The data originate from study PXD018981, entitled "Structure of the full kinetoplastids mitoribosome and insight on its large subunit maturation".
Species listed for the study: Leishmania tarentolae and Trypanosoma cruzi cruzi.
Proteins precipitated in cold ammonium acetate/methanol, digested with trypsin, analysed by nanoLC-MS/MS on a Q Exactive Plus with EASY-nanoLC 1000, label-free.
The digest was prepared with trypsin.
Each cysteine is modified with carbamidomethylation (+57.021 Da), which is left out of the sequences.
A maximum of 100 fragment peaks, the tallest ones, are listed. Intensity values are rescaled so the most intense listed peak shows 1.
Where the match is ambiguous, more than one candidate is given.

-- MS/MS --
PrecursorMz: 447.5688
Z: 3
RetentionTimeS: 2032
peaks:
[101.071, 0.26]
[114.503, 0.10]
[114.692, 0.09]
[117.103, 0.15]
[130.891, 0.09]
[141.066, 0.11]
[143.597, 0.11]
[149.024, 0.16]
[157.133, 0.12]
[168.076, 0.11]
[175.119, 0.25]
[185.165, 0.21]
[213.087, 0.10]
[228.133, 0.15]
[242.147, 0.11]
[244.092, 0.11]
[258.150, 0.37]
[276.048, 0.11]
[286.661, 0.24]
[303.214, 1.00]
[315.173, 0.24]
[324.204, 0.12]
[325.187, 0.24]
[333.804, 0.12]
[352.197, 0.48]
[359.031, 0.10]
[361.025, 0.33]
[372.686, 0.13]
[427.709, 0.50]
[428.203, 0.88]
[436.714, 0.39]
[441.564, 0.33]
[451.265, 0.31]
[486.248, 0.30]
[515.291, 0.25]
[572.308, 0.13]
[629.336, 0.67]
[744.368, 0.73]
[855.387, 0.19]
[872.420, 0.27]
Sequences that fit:
1. QGALVQDGGPDKR [confident, 99%]
Modified residues: none
Calculated monoisotopic mass: 1339.6844 Da
Intensity explained: 80%
Cleavages seen: 8 of 12
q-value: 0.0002
Order not fixed by the main ion series: Q1-L4, P10-D11
Peaks accounted for:
a1	101.071
y2-NH3 2+	143.597
b2-H2O	168.076
y1	175.119
PD internal	213.087
VQ internal	228.133
QD internal	244.092
y4 2+	258.150
y5 2+	286.661
y2	303.214
y6 2+	315.173
b4-H2O	352.197
y7 2+	372.686
y8-H2O 2+	427.709
y8-NH3 2+	428.203
y8 2+	436.714
precursor-H2O 3+	441.564
b5-H2O	451.265
y9 2+	486.248
y4	515.291
y5	572.308
y6	629.336
y7	744.368
y8-NH3	855.387
y8	872.420